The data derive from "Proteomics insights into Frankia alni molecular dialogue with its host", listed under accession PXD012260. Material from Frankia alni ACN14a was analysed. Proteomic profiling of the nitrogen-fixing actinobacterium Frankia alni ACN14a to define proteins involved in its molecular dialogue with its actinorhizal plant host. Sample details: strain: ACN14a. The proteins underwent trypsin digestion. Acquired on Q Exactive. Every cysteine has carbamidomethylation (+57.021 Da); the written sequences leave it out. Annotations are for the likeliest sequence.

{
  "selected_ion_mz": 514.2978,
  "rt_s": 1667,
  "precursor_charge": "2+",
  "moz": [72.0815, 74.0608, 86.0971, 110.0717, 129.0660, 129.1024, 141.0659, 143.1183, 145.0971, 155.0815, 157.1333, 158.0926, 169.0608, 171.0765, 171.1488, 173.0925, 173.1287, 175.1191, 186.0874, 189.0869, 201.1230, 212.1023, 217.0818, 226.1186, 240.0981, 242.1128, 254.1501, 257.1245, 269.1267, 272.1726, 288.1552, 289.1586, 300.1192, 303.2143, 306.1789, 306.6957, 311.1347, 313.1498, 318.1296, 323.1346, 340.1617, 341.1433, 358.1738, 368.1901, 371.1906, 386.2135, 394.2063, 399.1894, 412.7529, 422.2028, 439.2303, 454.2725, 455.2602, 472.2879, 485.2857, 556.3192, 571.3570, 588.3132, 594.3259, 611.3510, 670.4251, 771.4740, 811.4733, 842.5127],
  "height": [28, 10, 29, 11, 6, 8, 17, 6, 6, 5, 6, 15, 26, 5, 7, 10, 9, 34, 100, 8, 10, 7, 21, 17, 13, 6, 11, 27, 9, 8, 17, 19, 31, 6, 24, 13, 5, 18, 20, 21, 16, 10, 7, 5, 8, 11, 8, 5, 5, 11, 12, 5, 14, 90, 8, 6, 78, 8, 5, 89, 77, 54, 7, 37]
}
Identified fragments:
imm. V: 72.0815
imm. T: 74.0608
int(AT-CO): 145.0971
int(AT-H2O): 155.0815
a_2+: 158.0926
b_2-NH3+: 169.0608
int(AT): 173.0925
int(TV-CO): 173.1287
y_1+: 175.1191
b_2+: 186.0874
int(TV): 201.1230
b_3-NH3+: 240.0981
b_3+: 257.1245
b_4-H2O+: 340.1617
b_4-NH3+: 341.1433
b_4+: 358.1738
y_8-H2O++: 412.7529
b_5-H2O+: 439.2303
y_4-NH3+: 455.2602
y_4+: 472.2879
y_5+: 571.3570
y_6+: 670.4251
y_7+: 771.4740
y_8+: 842.5127
Best hit: ANATVVPTVR
Match confidence: 99%
Modified residues: none | Chemical formula: C44H78N14O14 | Intensity explained: 57% | Backbone bonds with an ion: 6 of 9 | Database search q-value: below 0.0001 | From protein: DUF5926 domain-containing protein (FRAAL6720, Q0RB45) | Residues: 148-157 | Protein's organism: Frankia alni | Observed mass: 1026.581 Da